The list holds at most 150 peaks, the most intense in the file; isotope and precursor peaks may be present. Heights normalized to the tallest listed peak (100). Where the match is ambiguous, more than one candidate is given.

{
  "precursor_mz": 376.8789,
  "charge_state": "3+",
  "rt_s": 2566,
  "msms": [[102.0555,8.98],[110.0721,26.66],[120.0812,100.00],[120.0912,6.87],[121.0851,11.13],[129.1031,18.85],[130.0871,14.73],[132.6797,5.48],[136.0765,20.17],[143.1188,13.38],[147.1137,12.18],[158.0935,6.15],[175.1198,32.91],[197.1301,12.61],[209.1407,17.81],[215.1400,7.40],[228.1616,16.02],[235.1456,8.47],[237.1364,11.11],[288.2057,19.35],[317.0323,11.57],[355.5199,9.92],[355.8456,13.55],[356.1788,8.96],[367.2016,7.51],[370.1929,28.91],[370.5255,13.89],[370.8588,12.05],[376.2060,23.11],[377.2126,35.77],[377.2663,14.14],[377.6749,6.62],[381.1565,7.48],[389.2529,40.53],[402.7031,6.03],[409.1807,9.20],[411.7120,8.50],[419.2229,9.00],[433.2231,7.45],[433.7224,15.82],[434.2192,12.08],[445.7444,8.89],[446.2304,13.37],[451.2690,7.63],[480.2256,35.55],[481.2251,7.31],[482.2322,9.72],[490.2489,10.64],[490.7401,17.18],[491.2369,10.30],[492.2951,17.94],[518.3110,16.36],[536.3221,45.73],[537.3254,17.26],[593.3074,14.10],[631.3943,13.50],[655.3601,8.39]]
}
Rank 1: HVN[Deamidated]GALFTLR (0.95)
Mods: deamidation on N3; Calculated monoisotopic mass: 1127.6087 Da; Intensity explained: 48%; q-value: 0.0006; Neutral mass: 1127.615 Da
Ions assigned:
immonium H	110.0721
immonium F	120.0812
immonium F M+1	121.0851
y1-NH3	158.0935
y1	175.1198
int(TL-H2O)	197.1301
a2	209.1407
int(TL)	215.1400
b2	237.1364
y2	288.2057
y3	389.2529
b4	409.1807
b5	480.2256
b5 M+1	481.2251
y4-H2O	518.3110
y4	536.3221
y4 M+1	537.3254
b6	593.3074
y5-H2O	631.3943

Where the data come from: Source organism: Saccharomyces cerevisiae. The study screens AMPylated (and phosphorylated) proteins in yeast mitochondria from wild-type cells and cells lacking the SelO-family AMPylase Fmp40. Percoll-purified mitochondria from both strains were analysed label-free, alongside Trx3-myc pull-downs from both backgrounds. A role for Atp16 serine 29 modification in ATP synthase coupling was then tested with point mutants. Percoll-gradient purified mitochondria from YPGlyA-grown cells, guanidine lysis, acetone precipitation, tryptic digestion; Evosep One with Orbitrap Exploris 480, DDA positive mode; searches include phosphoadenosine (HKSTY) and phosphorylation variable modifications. Sample conditions: material: mitochondria; genotype: fmp40 deletion; method: Orbitrap Exploris 480, DDA positive mode. For digestion, trypsin was used. Fragmentation by HCD.